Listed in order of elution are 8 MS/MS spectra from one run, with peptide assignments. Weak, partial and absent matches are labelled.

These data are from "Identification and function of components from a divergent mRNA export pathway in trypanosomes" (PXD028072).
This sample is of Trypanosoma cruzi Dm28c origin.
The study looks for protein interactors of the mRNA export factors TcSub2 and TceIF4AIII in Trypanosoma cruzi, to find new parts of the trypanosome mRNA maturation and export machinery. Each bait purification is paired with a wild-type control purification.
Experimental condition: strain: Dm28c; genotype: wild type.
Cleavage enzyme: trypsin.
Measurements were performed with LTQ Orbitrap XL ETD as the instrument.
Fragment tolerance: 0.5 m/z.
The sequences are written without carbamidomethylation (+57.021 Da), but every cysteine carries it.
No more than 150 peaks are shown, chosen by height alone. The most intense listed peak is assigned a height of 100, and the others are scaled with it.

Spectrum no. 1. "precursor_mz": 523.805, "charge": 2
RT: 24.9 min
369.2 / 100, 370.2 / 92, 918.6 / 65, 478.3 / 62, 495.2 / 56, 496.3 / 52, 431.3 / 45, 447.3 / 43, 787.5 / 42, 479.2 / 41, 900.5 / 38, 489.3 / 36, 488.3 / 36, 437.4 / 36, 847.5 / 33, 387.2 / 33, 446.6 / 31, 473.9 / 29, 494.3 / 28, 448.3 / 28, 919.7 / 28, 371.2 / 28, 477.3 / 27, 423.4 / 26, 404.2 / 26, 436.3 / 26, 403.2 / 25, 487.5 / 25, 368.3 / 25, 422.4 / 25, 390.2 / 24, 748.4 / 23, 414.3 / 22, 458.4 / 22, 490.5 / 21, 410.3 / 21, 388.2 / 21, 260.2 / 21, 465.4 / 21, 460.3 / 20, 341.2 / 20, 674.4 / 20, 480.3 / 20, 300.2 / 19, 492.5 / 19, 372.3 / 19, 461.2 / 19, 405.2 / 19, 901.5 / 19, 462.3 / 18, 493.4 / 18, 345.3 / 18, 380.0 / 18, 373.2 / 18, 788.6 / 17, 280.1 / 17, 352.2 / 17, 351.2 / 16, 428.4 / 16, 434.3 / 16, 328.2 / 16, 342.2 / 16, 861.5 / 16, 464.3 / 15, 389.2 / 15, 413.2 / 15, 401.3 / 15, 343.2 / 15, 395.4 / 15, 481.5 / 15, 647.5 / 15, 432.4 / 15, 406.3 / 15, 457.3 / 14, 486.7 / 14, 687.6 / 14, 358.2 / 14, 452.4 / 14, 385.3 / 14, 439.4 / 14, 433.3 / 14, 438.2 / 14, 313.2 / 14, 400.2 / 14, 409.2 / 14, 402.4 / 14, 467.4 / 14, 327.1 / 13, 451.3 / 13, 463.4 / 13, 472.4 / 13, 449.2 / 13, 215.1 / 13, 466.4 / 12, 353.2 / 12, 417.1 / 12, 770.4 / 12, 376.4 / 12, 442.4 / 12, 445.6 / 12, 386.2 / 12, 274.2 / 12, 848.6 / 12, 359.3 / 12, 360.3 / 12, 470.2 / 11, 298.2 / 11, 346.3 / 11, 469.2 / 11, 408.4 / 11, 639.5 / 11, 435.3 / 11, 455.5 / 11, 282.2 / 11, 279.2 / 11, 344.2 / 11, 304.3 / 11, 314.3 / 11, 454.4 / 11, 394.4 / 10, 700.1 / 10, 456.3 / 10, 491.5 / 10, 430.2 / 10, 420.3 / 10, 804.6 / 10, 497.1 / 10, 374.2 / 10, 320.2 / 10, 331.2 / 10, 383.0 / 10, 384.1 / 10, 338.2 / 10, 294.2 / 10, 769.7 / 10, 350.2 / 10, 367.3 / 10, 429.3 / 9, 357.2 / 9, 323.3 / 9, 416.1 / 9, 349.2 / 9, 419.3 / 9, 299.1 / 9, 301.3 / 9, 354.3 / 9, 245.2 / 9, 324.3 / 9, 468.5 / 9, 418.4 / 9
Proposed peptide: KACNSLLLK (0.90)
Molecular formula: C45H83N13O13S
Bonds covered: 6 of 8
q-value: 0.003
Observed mass: 1045.595 Da
Peak assignments: y2 = 260.2 | b3 = 360.3 | b4-NH3 = 457.3 | b6 = 674.4 | y6 = 687.6 | b7-NH3 = 770.4 | b7 = 787.5 | b7 isotope = 788.6 | y7 = 847.5 | y7 isotope = 848.6 | b8 = 900.5 | y8 = 918.6 | y8 isotope = 919.7

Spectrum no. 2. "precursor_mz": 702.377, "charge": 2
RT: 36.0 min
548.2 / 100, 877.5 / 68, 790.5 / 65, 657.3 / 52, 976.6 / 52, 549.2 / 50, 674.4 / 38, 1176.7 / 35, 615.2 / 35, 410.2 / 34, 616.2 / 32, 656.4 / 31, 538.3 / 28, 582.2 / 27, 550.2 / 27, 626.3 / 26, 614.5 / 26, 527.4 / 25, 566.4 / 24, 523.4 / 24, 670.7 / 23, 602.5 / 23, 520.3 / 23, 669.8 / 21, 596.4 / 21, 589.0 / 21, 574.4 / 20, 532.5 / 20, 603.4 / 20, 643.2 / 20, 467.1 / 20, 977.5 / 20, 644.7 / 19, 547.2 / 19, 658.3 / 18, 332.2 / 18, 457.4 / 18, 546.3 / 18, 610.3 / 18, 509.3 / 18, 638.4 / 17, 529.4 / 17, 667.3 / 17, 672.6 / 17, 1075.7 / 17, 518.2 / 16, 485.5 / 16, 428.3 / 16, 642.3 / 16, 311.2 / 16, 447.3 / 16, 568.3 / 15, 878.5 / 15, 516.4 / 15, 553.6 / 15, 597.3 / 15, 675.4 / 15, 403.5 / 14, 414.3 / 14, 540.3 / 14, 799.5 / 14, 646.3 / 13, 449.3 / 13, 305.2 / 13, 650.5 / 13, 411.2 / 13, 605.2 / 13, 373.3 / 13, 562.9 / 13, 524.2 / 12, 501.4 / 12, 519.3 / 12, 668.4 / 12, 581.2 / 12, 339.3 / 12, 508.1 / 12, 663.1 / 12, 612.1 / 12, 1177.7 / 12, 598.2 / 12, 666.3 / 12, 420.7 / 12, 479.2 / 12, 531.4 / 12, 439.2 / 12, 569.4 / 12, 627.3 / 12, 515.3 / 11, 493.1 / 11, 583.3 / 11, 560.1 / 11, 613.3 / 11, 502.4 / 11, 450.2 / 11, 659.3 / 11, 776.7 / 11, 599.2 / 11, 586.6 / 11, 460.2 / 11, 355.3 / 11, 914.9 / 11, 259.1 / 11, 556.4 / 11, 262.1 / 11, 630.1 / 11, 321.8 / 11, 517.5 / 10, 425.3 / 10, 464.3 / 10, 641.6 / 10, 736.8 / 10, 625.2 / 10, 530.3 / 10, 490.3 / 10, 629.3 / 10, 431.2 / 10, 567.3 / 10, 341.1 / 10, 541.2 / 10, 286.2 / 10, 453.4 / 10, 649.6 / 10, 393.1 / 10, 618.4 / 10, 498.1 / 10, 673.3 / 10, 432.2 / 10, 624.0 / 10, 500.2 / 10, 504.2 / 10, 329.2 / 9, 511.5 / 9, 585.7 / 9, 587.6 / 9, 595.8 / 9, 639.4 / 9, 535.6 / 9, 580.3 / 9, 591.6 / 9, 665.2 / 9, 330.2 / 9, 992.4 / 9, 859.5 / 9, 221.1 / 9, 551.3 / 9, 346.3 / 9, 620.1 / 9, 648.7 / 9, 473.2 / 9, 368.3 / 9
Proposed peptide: NITVVSPSGTSVSR (0.90)
Molecular formula: C58H102N18O22
Bonds covered: 6 of 13
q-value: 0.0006
Observed mass: 1402.739 Da
Peak assignments: y2 = 262.1 | b3-H2O = 311.2 | b3 = 329.2 | b4-H2O = 410.2 | b4-H2O isotope = 411.2 | b4 = 428.3 | b5-H2O = 509.3 | b5 = 527.4 | b6-H2O = 596.4 | b6 = 614.5 | y8 = 790.5 | y9 = 877.5 | y9 isotope = 878.5 | y10 = 976.6 | y10 isotope = 977.5 | y11 = 1075.7 | y12 = 1176.7 | y12 isotope = 1177.7

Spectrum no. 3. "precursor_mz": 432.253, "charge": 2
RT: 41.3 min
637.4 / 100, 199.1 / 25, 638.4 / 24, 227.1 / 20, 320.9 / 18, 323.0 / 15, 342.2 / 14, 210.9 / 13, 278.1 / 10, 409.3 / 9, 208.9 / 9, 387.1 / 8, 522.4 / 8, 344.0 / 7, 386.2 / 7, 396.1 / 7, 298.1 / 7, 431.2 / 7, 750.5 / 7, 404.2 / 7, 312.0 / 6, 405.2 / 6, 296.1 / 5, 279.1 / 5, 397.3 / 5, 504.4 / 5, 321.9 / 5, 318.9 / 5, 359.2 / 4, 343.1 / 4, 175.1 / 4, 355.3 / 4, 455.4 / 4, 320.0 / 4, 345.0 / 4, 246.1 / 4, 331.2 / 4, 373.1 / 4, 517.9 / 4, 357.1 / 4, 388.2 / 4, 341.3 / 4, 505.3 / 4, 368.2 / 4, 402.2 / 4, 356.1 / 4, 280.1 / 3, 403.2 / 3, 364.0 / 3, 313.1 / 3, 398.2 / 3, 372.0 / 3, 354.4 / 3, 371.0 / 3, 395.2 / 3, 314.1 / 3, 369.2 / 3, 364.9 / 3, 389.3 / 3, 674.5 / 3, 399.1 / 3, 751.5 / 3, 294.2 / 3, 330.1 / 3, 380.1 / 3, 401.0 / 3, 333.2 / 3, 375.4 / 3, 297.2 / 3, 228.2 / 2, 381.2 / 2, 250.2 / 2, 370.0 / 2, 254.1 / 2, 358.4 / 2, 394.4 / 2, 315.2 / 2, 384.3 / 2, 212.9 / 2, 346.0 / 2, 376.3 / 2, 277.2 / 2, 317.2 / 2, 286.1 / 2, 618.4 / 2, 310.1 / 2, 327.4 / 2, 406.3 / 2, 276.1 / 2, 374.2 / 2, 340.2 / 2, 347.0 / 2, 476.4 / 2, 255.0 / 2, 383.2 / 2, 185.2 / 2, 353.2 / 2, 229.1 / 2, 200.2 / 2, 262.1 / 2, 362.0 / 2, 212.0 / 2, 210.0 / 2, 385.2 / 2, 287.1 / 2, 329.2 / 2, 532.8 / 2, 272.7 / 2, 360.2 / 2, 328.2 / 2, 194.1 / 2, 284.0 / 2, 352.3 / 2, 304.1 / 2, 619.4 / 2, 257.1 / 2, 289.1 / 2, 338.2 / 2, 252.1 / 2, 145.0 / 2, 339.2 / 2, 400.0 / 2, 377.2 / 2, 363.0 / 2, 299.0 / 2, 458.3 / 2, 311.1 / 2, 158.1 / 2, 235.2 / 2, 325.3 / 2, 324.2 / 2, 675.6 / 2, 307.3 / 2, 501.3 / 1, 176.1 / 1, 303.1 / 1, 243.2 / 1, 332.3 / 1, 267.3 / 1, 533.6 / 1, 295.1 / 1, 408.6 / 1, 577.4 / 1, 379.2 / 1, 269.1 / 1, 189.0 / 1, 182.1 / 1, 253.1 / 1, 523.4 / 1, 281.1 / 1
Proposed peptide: ILDIYAR (0.50); or LLDIYAR (0.50)
Observed mass: 862.491 Da
Peak assignments for the first candidate: y1 = 175.1 | a2 = 199.1 | b2 = 227.1 | y2 = 246.1 | b3 = 342.2 | y3 = 409.3 | b4 = 455.4 | y4 = 522.4 | y4 isotope = 523.4 | b5 = 618.4 | y5 = 637.4 | y5 isotope = 638.4 | y6 = 750.5 | y6 isotope = 751.5

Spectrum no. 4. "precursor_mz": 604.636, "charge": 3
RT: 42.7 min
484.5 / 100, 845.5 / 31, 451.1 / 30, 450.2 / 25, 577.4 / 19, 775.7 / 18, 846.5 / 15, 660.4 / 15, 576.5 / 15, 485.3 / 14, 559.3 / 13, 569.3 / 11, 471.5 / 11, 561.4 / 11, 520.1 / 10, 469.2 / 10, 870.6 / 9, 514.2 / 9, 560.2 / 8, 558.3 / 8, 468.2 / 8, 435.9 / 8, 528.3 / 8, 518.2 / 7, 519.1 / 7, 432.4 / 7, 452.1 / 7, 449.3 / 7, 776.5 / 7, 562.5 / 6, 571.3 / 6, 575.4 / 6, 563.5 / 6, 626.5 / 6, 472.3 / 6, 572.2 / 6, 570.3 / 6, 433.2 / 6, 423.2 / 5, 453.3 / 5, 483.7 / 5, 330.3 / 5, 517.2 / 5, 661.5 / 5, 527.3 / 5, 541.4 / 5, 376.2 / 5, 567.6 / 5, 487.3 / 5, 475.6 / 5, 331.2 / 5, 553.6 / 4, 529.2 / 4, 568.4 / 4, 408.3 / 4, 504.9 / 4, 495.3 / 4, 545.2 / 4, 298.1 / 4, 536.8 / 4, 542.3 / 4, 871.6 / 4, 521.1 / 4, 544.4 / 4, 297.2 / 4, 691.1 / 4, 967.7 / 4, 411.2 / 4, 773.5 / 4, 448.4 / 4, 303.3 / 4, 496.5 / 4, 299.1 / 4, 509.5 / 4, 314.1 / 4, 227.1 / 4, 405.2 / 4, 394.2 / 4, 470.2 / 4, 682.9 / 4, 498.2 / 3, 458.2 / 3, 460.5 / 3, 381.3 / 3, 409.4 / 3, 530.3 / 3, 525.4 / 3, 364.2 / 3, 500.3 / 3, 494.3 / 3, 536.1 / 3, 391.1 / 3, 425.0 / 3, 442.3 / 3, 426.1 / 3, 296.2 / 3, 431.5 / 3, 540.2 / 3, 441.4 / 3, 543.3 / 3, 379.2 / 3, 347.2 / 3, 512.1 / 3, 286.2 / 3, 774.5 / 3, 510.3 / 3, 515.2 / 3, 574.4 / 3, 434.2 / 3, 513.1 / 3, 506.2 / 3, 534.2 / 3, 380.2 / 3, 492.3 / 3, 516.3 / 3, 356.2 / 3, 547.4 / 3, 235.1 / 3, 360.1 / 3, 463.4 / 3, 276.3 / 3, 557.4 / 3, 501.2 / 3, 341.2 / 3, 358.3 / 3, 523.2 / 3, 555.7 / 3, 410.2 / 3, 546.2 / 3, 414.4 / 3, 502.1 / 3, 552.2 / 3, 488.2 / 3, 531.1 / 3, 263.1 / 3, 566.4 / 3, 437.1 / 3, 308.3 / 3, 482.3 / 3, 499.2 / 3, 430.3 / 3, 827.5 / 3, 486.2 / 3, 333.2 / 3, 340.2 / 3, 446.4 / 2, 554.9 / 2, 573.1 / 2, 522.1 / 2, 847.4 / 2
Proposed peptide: DFPREEAPPIVEEQR (0.99)
Molecular formula: C79H122N22O27
Bonds covered: 8 of 14
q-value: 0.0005
Observed mass: 1810.886 Da
Peak assignments: y2 = 303.3 | y8++ = 484.5 | y9++ = 520.1 | y4 = 561.4 | y5 = 660.4 | y5 isotope = 661.5 | y6 = 773.5 | y13++ = 775.7 | b7 = 845.5 | b7 isotope = 846.5 | y7 = 870.6 | y7 isotope = 871.6

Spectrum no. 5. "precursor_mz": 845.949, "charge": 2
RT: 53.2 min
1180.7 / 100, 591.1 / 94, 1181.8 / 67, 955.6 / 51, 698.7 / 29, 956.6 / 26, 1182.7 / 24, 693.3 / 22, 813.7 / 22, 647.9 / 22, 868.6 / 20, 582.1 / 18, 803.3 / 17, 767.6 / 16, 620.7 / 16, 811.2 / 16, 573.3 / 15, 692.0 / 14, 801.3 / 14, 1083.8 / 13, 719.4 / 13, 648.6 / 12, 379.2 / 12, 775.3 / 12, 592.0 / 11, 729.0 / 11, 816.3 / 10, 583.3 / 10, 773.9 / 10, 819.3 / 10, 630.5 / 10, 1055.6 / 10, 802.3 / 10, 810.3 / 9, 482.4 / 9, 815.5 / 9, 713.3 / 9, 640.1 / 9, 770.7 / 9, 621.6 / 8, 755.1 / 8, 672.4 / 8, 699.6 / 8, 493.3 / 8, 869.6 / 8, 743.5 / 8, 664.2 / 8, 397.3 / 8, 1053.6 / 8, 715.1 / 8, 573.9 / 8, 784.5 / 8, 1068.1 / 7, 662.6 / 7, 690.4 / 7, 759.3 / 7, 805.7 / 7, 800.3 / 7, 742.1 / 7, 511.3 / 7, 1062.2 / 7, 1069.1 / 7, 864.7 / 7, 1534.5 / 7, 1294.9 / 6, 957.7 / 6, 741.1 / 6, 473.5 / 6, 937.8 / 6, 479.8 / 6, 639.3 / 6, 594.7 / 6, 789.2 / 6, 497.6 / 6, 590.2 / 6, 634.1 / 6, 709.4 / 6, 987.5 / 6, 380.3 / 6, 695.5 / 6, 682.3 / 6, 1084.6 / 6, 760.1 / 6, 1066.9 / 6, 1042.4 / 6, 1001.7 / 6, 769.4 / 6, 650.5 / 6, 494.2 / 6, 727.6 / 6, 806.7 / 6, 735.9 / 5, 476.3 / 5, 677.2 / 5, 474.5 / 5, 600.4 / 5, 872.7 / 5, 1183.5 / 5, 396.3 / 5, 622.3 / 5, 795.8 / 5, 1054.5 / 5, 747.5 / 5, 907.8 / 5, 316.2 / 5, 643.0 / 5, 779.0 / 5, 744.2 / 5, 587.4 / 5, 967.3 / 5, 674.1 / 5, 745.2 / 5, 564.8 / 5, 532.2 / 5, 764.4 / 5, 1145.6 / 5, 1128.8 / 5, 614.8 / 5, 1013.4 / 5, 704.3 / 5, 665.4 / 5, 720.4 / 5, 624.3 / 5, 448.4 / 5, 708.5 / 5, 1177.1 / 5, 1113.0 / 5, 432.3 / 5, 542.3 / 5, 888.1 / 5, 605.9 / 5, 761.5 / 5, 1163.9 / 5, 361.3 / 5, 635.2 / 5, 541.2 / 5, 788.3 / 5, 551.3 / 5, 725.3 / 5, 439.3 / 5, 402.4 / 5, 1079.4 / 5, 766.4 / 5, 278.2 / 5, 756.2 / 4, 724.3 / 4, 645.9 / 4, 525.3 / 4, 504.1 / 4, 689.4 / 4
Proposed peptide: (pyro)-QAITNPQSTFFAVKR (0.99)
Molecular formula: C77H119N21O22
Bonds covered: 11 of 14
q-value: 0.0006
Observed mass: 1689.883 Da
Peak assignments: b3-H2O = 278.2 | b4-H2O = 379.2 | b4 = 397.3 | y3 = 402.4 | y4 = 473.5 | b5-H2O = 493.3 | b5 = 511.3 | y10-H2O++ = 582.1 | y10++ = 591.1 | y5 = 620.7 | y5 isotope = 621.6 | y11++ = 647.9 | y12++ = 698.7 | b7-NH3 = 719.4 | b7-NH3 isotope = 720.4 | y13++ = 755.1 | y6 = 767.6 | y7 = 868.6 | y7 isotope = 869.6 | y8 = 955.6 | y8 isotope = 956.6 | b10-H2O = 1053.6 | y9 = 1083.8 | y9 isotope = 1084.6 | y10 = 1180.7 | y10 isotope = 1181.8 | y11 = 1294.9

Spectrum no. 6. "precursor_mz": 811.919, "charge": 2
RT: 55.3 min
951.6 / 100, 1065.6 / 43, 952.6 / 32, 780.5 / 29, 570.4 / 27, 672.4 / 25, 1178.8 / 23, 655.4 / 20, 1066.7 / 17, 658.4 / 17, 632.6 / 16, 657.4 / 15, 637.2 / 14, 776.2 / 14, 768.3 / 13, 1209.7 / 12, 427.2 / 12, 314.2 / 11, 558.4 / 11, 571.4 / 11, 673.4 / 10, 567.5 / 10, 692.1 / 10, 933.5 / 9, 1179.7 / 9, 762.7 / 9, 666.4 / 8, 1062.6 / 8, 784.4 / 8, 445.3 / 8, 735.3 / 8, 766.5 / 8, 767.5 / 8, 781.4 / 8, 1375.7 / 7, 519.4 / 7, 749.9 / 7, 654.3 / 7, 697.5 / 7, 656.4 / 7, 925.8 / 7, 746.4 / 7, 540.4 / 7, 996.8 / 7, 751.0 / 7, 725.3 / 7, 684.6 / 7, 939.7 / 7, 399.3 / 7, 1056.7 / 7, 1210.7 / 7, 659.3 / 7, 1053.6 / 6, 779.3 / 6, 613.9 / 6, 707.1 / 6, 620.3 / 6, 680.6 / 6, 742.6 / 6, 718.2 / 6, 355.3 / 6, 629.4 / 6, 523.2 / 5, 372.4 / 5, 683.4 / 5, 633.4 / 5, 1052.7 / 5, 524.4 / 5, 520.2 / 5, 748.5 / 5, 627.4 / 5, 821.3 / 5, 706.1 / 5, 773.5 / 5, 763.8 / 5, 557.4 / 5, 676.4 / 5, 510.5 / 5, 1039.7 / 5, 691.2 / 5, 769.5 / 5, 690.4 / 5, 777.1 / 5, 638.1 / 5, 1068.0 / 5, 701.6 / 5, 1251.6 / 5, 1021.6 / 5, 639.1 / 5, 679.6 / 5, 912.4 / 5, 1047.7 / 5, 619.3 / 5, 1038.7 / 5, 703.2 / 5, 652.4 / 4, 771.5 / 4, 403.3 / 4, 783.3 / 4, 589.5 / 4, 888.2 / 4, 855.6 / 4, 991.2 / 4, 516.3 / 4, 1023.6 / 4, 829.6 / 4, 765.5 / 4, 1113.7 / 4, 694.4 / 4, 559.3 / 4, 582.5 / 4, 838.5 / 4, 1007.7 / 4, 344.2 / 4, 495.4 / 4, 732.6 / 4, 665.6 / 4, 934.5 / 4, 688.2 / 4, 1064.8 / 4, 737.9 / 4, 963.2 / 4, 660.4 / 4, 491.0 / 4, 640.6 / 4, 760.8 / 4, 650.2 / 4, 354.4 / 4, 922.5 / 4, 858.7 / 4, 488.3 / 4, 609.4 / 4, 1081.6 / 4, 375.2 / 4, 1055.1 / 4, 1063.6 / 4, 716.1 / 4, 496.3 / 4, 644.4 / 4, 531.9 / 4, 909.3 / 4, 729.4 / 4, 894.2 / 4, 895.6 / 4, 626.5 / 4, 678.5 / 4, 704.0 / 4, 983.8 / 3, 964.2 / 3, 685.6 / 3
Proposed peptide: DDTILNPSTVYGVTK (0.99)
Molecular formula: C71H115N17O26
Bonds covered: 5 of 14
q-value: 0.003
Observed mass: 1621.823 Da
Peak assignments: b3-H2O = 314.2 | b4 = 445.3 | b5-H2O = 540.4 | b5 = 558.4 | b5 isotope = 559.3 | y5 = 567.5 | a6 = 644.4 | b6-NH3 = 655.4 | b6-NH3 isotope = 656.4 | y6 = 666.4 | b6 = 672.4 | b6 isotope = 673.4 | y9-H2O = 933.5 | y9 = 951.6 | y9 isotope = 952.6 | b10 = 1056.7 | y10 = 1065.6 | y10 isotope = 1066.7 | y11 = 1178.8 | y11 isotope = 1179.7

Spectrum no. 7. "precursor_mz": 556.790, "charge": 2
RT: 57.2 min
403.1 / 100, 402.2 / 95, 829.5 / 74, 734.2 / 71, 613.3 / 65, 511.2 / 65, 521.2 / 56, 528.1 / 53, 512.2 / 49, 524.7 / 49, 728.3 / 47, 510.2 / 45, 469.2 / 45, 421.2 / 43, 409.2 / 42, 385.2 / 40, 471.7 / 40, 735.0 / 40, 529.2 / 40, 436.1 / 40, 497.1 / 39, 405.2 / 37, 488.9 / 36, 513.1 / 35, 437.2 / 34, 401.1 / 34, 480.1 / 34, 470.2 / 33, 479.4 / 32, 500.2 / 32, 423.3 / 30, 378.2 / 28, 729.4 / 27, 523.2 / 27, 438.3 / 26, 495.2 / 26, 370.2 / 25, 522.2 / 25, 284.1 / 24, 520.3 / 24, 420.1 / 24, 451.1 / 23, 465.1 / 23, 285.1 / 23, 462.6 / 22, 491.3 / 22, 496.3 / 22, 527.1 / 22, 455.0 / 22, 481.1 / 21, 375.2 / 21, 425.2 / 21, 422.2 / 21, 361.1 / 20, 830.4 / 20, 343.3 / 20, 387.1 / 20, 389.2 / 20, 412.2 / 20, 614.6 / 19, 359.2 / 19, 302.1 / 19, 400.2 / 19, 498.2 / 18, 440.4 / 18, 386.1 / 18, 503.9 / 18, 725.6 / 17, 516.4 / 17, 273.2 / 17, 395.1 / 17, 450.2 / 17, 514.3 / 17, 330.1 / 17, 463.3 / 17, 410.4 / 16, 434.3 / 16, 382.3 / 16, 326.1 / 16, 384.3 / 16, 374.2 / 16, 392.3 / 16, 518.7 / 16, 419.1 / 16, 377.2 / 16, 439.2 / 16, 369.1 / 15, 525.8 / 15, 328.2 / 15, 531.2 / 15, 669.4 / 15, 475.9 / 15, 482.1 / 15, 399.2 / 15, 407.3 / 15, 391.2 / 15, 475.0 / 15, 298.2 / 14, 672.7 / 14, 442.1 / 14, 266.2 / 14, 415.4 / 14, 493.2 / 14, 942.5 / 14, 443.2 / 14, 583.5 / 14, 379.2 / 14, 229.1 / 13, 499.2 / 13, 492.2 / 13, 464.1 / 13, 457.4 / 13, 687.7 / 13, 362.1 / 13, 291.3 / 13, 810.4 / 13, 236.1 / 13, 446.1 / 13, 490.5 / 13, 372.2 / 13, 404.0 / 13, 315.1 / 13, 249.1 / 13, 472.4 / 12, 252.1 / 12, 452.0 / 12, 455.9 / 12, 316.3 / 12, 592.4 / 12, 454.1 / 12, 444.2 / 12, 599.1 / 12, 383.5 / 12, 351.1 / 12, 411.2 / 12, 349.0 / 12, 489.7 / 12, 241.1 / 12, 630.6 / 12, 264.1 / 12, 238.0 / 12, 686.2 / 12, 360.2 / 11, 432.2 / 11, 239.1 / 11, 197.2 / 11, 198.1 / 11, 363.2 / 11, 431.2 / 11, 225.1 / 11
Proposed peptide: GLITDGFFSR (0.90)
Molecular formula: C51H77N13O15
Bonds covered: 5 of 9
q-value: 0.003
Observed mass: 1111.565 Da
Peak assignments: b3-H2O = 266.2 | b3 = 284.1 | b4 = 385.2 | y3 = 409.2 | y3 isotope = 410.4 | y8++ = 471.7 | b5 = 500.2 | y5 = 613.3 | y6 = 728.3 | y6 isotope = 729.4 | y7 = 829.5 | y7 isotope = 830.4 | y8 = 942.5

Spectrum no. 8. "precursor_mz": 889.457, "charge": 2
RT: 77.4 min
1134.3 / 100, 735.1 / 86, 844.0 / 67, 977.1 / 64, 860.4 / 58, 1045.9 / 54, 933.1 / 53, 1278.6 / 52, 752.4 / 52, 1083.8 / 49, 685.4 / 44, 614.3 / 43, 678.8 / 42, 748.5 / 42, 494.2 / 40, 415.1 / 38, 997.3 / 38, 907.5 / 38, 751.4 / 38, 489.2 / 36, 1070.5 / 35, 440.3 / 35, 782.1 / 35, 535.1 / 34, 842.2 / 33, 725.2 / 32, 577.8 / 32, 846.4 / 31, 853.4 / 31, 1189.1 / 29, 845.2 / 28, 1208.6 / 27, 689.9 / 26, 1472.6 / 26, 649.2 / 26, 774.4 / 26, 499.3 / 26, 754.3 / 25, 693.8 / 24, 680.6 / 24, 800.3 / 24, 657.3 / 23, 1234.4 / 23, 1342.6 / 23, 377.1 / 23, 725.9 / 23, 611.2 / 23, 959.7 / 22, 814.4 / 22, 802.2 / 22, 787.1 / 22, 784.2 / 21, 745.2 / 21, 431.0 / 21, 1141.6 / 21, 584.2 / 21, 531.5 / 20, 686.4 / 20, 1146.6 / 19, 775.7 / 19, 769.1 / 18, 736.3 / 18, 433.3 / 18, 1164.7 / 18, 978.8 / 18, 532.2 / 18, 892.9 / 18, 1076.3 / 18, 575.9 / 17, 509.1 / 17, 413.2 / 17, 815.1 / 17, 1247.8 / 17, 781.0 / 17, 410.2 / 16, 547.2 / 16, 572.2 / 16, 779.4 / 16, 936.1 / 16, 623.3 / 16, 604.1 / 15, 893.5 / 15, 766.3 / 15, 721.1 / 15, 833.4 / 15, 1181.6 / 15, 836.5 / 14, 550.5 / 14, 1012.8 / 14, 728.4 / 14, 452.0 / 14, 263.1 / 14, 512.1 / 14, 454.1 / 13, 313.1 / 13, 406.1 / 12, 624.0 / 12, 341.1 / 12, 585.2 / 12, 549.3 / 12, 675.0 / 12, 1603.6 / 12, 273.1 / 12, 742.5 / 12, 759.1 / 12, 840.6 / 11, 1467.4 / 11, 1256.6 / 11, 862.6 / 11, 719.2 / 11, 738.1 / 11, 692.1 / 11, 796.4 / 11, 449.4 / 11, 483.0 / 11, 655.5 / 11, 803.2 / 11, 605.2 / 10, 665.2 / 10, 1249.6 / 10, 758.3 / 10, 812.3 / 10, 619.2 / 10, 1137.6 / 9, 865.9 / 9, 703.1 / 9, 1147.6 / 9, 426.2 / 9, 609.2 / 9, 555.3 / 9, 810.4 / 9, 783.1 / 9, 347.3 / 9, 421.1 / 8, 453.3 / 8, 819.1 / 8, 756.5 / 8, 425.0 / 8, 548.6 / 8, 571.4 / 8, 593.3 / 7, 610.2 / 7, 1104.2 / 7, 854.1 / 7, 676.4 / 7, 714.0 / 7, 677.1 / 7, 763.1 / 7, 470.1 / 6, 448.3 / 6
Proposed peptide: (pyro)-QAILDALGAAADANPDIR (0.90)
Molecular formula: C76H124N22O27
Bonds covered: 6 of 17
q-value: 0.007
Observed mass: 1776.899 Da
Peak assignments: y5 = 614.3 | y14-H2O++ = 676.4 | y6 or y14++ = 685.4 | y7 = 800.3 | b9 = 836.5 | b10 = 907.5 | y11 = 1070.5 | b14 = 1278.6